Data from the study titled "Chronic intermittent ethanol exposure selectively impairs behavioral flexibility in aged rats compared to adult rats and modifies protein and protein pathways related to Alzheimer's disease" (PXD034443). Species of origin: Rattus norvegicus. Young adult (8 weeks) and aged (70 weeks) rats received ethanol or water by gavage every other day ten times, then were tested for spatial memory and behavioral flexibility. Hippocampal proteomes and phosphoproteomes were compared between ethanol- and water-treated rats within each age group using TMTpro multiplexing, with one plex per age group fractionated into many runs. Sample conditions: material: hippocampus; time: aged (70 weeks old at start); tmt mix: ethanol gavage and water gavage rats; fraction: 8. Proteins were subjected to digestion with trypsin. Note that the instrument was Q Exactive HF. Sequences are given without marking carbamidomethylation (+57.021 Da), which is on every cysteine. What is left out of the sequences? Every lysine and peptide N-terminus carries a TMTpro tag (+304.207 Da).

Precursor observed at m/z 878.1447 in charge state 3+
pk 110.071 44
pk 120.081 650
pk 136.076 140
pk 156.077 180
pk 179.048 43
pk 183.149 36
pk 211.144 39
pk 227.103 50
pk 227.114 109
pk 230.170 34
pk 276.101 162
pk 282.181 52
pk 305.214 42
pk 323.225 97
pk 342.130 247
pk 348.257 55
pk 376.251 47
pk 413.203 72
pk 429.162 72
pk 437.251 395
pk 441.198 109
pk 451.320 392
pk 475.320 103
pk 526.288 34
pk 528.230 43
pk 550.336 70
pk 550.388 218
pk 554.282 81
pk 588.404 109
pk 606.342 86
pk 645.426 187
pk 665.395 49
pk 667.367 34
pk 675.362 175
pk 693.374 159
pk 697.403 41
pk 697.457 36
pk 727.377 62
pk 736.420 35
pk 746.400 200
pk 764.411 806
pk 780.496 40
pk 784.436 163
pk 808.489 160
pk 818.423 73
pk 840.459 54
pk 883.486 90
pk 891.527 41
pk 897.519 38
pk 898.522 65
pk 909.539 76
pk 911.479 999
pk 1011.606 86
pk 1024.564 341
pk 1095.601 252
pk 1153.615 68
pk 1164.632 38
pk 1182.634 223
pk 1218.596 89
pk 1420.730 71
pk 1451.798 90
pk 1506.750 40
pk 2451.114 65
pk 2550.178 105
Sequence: ATESAFIASPEDVLISFLPLAH, probability 0.99
Modifications: only the fixed ones | Precursor error: +0.1 ppm | Intensity explained: 67% | Bonds covered: 15 of 21 | Neutral mass: 2631.412 Da | Cleavage: one end was not made by the enzyme
Identified fragments: immonium H 110.071 | immonium F 120.081 | y1 156.077 | int. LP-CO 183.149 | int. LP 211.144 | int. PE 227.103 | y2 227.114 | int. PLA 282.181 | intact tag 305.214 | int. PED 342.130 | a1 348.257 | b1 376.251 | int. SPED 429.162 | y4 437.251 | int. PEDV 441.198 | y5 550.336 | int. PEDVL 554.282 | b3 606.342 | int. PEDVLI 667.367 | b4-H2O 675.362 | b4 693.374 | y6 697.403 | a5 736.420 | b5-H2O 746.400 | b5 764.411 | y7 784.436 | a6 883.486 | y8 897.519 | b6 911.479 | b7 1024.564 | b8 1095.601 | b9-H2O 1164.632 | b9 1182.634